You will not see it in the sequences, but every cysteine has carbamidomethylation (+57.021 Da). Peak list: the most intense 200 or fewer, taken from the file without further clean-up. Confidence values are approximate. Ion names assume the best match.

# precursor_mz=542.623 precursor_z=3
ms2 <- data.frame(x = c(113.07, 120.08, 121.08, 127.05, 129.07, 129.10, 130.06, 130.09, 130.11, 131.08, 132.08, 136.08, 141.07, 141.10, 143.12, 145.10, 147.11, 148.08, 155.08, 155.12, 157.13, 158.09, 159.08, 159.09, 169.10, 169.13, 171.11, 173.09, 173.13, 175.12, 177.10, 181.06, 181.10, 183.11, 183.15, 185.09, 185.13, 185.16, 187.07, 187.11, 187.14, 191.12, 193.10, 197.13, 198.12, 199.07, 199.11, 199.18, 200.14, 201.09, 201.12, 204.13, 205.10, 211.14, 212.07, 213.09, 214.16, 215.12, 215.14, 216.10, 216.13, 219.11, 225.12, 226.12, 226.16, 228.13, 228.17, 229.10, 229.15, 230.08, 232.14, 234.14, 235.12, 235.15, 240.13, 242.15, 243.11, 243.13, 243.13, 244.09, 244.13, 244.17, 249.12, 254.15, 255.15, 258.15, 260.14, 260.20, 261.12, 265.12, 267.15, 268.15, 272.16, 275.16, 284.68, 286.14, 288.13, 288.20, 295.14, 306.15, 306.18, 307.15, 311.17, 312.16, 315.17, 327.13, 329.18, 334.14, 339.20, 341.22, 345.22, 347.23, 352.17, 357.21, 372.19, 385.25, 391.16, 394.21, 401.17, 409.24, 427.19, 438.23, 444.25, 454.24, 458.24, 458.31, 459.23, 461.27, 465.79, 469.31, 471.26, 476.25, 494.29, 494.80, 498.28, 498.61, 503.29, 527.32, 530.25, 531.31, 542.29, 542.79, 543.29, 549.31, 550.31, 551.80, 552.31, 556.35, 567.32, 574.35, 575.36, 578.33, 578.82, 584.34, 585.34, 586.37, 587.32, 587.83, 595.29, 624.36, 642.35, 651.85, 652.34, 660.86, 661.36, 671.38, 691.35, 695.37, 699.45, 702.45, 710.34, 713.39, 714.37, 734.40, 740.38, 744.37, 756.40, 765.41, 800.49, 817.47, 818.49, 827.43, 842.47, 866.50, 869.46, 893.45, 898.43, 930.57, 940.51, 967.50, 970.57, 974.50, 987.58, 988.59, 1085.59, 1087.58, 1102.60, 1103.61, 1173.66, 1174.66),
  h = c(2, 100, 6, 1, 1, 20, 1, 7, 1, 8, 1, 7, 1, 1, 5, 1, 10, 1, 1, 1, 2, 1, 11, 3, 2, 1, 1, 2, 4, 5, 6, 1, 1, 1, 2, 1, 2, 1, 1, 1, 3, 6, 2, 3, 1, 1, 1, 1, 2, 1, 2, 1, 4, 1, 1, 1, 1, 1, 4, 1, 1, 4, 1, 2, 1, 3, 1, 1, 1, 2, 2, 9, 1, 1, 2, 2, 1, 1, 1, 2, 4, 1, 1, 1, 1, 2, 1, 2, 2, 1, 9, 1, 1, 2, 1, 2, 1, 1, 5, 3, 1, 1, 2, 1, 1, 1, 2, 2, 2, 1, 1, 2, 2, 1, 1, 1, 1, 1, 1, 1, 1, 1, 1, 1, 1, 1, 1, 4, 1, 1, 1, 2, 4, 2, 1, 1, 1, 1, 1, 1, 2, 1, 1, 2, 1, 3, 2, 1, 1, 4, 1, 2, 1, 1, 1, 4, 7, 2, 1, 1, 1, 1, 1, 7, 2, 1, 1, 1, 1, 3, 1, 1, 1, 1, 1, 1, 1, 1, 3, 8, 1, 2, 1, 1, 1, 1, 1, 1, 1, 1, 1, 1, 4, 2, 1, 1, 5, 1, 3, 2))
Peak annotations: y1 at 147.11, y2 at 234.14, y3 at 347.23, y4 at 461.27, y5 at 574.35, y6 at 702.45, y7 at 817.47, y7(2+) at 409.24, y8 at 930.57, y8(2+) at 465.79, y9 at 987.58, y9(2+) at 494.29, y10 at 1102.60, y10(2+) at 551.80, y11 at 1173.66, y11(2+) at 587.32, y12(2+) at 660.86, y13(2+) at 734.40, b2 at 159.08, b3 at 306.15, b14(2+) at 740.38, y1-H2O at 129.10, y1-NH3 at 130.09, y2-H2O at 216.13, y4-NH3 at 444.25, y5-H2O at 556.35, y10-NH3 at 1085.59, y11-H2O(2+) at 578.33, y11-NH3(2+) at 578.82, y12-H2O(2+) at 651.85, y12-NH3(2+) at 652.34, b2-H2O at 141.07, b3-H2O at 288.13, a2 at 131.08, internal GI-CO at 143.12, internal GI at 171.11, internal LS-CO at 173.13, internal GF-CO at 177.10, internal LS-H2O at 183.11, internal AD at 187.07, internal FA-CO at 191.12, internal IN-CO at 200.14, internal LS at 201.12, internal GF at 205.10, internal FA at 219.11, internal IN at 228.13, internal ADG at 244.09, internal DK at 244.13, internal FF-CO at 267.15, internal DGI at 286.14, internal FF at 295.14, internal NLS at 315.17, internal FAD at 334.14, internal INL at 341.22, internal GFF at 352.17, internal IDK at 357.21, internal FADG at 391.16, internal KINL at 469.31, internal DKIN at 471.26, Imm-F at 120.08, Imm-F M+1 at 121.08, y1-H2O M+1 at 130.11, y2 M+1 at 235.15, internal FF-CO M+1 at 268.15, b3 M+1 at 307.15, y9(2+) M+1 at 494.80, y11(2+) M+1 at 587.83, y12(2+) M+1 at 661.36, y9 M+1 at 988.59, y10 M+1 at 1103.61, y11 M+1 at 1174.66
Best hit: TGFFADGIDKINLSK
Estimated confidence: very high
Mods: none | Explained intensity: 69% | Bonds covered: 13 of 14 | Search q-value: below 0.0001 | Protein: Pyruvate kinase (PK4, Q2TSW7) | Species: Phaeodactylum tricornutum | Stretches of unproven order: T1-G2

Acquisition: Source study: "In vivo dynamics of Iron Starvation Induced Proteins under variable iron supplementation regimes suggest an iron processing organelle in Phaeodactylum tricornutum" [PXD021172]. Sample source (organism): Phaeodactylum tricornutum. The sample: material: cells. The proteins underwent trypsin digestion. The data come from Q Exactive Plus.